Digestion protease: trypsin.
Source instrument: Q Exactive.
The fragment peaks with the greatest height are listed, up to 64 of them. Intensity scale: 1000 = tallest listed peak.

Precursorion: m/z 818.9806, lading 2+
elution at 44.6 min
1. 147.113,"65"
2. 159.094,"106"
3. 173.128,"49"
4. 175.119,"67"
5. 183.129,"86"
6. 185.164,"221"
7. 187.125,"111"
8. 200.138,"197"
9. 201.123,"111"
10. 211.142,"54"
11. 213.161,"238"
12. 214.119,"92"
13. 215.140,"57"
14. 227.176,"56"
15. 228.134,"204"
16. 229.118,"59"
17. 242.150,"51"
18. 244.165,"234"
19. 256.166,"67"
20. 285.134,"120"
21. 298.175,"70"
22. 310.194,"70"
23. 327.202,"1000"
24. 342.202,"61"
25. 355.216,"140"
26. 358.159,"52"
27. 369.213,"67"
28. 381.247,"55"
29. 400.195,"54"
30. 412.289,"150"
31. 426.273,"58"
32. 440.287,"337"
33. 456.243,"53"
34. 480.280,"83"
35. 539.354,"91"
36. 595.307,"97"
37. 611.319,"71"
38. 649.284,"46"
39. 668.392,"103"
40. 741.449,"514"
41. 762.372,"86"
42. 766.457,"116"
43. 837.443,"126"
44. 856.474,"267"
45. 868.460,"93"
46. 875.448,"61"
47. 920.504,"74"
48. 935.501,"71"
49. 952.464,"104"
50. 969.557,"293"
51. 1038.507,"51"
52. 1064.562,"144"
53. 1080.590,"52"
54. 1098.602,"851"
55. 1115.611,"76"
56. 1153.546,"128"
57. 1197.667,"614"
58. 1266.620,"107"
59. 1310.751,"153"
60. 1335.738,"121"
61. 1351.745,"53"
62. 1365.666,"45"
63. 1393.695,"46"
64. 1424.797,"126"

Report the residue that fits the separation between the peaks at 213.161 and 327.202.
Observed difference: 114.041. Matching residue: asparagine (N). Residue mass: 114.043.

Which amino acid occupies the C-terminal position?
K = lysine.

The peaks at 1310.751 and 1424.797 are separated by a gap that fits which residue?
It works out to 114.046, which fits asparagine (N) (residue mass 114.043).

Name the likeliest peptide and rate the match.
1) LVNLVEIDPLSSIPK (confident, 99%)

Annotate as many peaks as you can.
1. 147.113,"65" y1+
2. 159.094,"106" n/a
3. 173.128,"49" internal-LS-CO
4. 175.119,"67" n/a
5. 183.129,"86" n/a
6. 185.164,"221" a2+
7. 187.125,"111" n/a
8. 200.138,"197" internal-NL-CO
9. 201.123,"111" internal-LS
10. 211.142,"54" internal-PL
11. 213.161,"238" b2+
12. 214.119,"92" internal-VN
13. 215.140,"57" n/a
14. 227.176,"56" n/a
15. 228.134,"204" internal-NL
16. 229.118,"59" internal-VE
17. 242.150,"51" n/a
18. 244.165,"234" y2+
19. 256.166,"67" n/a
20. 285.134,"120" n/a
21. 298.175,"70" internal-PLS
22. 310.194,"70" n/a
23. 327.202,"1000" b3+
24. 342.202,"61" internal-LVE
25. 355.216,"140" n/a
26. 358.159,"52" internal-EID
27. 369.213,"67" n/a
28. 381.247,"55" n/a
29. 400.195,"54" n/a
30. 412.289,"150" a4+
31. 426.273,"58" y4-H2O+
32. 440.287,"337" b4+
33. 456.243,"53" internal-NLVE
34. 480.280,"83" n/a
35. 539.354,"91" b5+
36. 595.307,"97" n/a
37. 611.319,"71" n/a
38. 649.284,"46" n/a
39. 668.392,"103" b6+
40. 741.449,"514" y7+
41. 762.372,"86" n/a
42. 766.457,"116" n/a
43. 837.443,"126" n/a
44. 856.474,"267" y8+
45. 868.460,"93" n/a
46. 875.448,"61" n/a
47. 920.504,"74" n/a
48. 935.501,"71" n/a
49. 952.464,"104" n/a
50. 969.557,"293" y9+
51. 1038.507,"51" n/a
52. 1064.562,"144" n/a
53. 1080.590,"52" y10-H2O+
54. 1098.602,"851" y10+
55. 1115.611,"76" n/a
56. 1153.546,"128" n/a
57. 1197.667,"614" y11+
58. 1266.620,"107" n/a
59. 1310.751,"153" y12+
60. 1335.738,"121" n/a
61. 1351.745,"53" n/a
62. 1365.666,"45" n/a
63. 1393.695,"46" n/a
64. 1424.797,"126" y13+

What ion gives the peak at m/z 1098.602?
The peak at m/z 1098.602 is assigned to y10+, which represents the last 10 residues (EIDPLSSIPK), charge 1+.

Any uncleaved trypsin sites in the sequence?
None were missed.

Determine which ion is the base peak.
The signal at m/z 327.202 is annotated b3+: the first 3 residues (LVN), charge 1+.

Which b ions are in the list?
b2, b3, b4, b5 and b6.